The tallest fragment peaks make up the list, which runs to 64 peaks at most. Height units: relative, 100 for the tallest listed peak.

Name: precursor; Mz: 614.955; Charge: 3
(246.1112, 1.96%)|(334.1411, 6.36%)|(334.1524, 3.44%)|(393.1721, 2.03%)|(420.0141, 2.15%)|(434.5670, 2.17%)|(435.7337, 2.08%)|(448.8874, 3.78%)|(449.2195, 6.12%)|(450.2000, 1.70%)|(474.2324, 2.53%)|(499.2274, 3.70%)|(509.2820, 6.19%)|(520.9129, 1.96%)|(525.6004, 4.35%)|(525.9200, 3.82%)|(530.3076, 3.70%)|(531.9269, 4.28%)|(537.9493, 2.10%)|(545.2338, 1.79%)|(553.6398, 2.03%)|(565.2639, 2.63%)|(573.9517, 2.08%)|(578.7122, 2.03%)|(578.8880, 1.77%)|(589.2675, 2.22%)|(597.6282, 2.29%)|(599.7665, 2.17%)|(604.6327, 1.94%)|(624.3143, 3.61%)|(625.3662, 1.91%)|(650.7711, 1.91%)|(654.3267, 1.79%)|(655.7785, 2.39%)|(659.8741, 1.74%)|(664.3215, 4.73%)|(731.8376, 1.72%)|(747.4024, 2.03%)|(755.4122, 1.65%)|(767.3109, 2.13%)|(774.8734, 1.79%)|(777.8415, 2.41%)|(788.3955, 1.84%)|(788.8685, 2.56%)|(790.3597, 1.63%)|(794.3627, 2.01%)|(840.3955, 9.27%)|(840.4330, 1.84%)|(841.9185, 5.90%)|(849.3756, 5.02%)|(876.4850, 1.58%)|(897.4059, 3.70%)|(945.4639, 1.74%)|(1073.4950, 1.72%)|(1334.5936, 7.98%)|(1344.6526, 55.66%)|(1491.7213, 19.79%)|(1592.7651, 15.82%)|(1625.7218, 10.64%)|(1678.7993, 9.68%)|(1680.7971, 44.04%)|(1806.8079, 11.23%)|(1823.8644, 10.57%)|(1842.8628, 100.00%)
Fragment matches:
- 334.1411: b_3-H2O
- 499.2274: b_4
- 509.2820: y_5
- 624.3143: y_6
- 664.3215: y_12-NH3 2+
- 777.8415: b_13 2+
- 790.3597: b_6
- 840.3955: y_15 2+
- 897.4059: y_9
- 1334.5936: b_11
- 1344.6526: y_12
- 1491.7213: y_13
- 1592.7651: y_14
- 1625.7218: b_14
- 1842.8628: parent
Peptide candidates:
- YSTFPH[Carbamidomethyl]RSEGDYGAAK | 0.70
Neutral mass: 1841.843 Da

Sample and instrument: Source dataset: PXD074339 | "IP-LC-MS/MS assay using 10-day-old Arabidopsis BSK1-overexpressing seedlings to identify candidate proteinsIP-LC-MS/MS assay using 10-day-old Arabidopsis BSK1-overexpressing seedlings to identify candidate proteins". The sample analysed here came from Arabidopsis thaliana. Conditions of this sample: material: seedlings; time: 10 days; extract: anti-GFP immunoprecipitation. Protein digestion was performed with trypsin. Acquired on timsTOF Pro with CID.